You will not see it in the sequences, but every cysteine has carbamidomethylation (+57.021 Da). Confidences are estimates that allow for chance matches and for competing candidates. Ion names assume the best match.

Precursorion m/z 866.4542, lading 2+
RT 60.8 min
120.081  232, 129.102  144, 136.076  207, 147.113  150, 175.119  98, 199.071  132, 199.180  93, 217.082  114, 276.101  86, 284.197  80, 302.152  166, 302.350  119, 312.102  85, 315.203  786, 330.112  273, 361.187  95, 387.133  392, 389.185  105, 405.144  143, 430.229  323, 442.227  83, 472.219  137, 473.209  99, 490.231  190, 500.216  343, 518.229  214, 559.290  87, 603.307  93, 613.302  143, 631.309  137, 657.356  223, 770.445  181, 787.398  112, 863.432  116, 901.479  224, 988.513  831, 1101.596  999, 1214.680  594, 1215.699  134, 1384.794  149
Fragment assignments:
  147.11 y1 +K
  315.20 y3 +PA
  430.23 y4 +D
  657.36 y6 +NI
  770.45 y7 +L
  901.48 y8 +M
  988.51 y9 +S
  1101.60 y10 +I
  1214.68 y11 +I
  1384.79 y13 +GL
  217.08 b2 +ES
  405.14 b4 +MG
  518.23 b5 +L
  631.31 b6 +I
  129.10 y1-H2O
  199.07 b2-H2O
  330.11 b3-H2O
  387.13 b4-H2O
  500.22 b5-H2O
  613.30 b6-H2O
  490.23 a5
  276.10 internal SMG
  284.20 internal GLI
  302.15 internal MGL
  389.19 internal SMGL
Plausible peptides:
1. ESMGLIISMLNIDPAK	confident
Formula: C75H130N18O24S2
Monoisotopic mass: 1730.8947 Da
Error: -0.5 ppm
Intensity explained: 80%
Bonds covered: 12 of 15
Source protein: non-specific serine/threonine protein kinase (QR46_3641, A0A132NQT4)
Taxon: Giardia duodenalis
Stretches of unproven order: E1-S2, N11-I12, P14-A15

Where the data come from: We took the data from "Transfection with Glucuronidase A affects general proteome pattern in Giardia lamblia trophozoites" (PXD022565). The sample derives from Giardia duodenalis assemblage B. Conditions of this sample: strain: WBC6; material: trophozoites; genotype: wild type (untransfected); medium: modified TYI-S-33. The sample was digested using trypsin. Spectra were recorded on Q Exactive HF using HCD fragmentation.